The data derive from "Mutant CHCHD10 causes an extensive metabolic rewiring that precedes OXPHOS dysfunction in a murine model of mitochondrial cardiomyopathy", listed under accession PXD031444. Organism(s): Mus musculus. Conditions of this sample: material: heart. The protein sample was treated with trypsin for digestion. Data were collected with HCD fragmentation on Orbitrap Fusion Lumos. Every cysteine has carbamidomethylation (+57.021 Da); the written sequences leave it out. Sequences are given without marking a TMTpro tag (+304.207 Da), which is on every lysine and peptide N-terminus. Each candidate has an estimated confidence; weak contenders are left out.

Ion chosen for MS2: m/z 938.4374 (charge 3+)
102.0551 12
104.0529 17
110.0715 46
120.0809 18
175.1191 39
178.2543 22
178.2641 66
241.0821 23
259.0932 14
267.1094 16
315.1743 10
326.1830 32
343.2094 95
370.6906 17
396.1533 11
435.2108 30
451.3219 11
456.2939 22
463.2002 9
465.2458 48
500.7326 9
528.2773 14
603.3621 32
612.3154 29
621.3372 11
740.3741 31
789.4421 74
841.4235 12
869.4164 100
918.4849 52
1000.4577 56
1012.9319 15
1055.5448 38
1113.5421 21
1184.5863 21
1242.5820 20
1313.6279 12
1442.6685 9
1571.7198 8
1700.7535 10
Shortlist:
  CFQEMLEEEEEHEWFIPAR [firm]
Molecular formula: C119[13C]7H182N28[15N]2O39S2
Matched intensity: 84%
Cleavages seen: 17 of 18
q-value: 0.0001
Protein match: Polyadenylate-binding protein-interacting protein 2 (Paip2, Q9D6V8)
Location: 60-78
Species: Mus musculus
Order taken from the database: P17-A18
Peak annotations: 102.0551 imm(E); 104.0529 imm(M); 110.0715 imm(H); 120.0809 imm(F); 175.1191 y1; 241.0821 int. EE-H2O; 259.0932 int. EE; 267.1094 int. EH; 326.1830 y3-NH3; 343.2094 y3; 396.1533 int. EEH; 456.2939 y4; 463.2002 int. EWF; 465.2458 b1; 528.2773 y8(2+); 603.3621 y5; 612.3154 b2; 740.3741 b3; 789.4421 y6; 841.4235 a4; 869.4164 b4; 918.4849 y7; 1000.4577 b5; 1012.9319 b13(2+); 1055.5448 y8; 1113.5421 b6; 1184.5863 y9; 1242.5820 b7; 1313.6279 y10; 1442.6685 y11; 1571.7198 y12; 1700.7535 y13